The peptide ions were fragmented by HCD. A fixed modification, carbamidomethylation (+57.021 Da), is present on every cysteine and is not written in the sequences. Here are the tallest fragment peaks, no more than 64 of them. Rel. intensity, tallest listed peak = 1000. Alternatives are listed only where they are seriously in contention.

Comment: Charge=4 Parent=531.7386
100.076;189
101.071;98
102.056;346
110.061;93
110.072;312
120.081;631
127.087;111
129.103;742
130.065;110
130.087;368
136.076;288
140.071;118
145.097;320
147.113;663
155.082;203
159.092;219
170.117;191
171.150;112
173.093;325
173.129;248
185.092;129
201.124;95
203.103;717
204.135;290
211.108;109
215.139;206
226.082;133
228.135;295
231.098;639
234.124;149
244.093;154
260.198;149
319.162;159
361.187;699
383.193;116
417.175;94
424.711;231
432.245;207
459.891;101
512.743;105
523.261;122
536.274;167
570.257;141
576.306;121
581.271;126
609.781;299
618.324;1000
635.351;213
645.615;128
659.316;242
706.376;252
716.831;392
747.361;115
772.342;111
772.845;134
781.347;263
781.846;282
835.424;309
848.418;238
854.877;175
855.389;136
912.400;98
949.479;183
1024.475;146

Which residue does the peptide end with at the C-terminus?
Lysine, K.

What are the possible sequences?
ATENFEDVGHSTDAREMSK
Match confidence: secure, 99%

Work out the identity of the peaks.
147.113 y1
361.187 y6^2
1024.475 y9
512.743 y9^2
581.271 y10^2
609.781 y11^2
659.316 y12^2
716.831 y13^2
781.347 y14^2
854.877 y15^2
570.257 y15^3
173.093 b2
129.103 y1-H2O
130.087 y1-NH3
772.342 y14-H2O^2
772.845 y14-NH3^2
155.082 b2-H2O
145.097 a2
102.056 imm E
110.072 imm H
120.081 imm F
781.846 y14^2 13C

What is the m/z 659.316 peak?
The m/z 659.316 peak is y12^2, meaning the last 12 residues (VGHSTDAREMSK), charge 2+.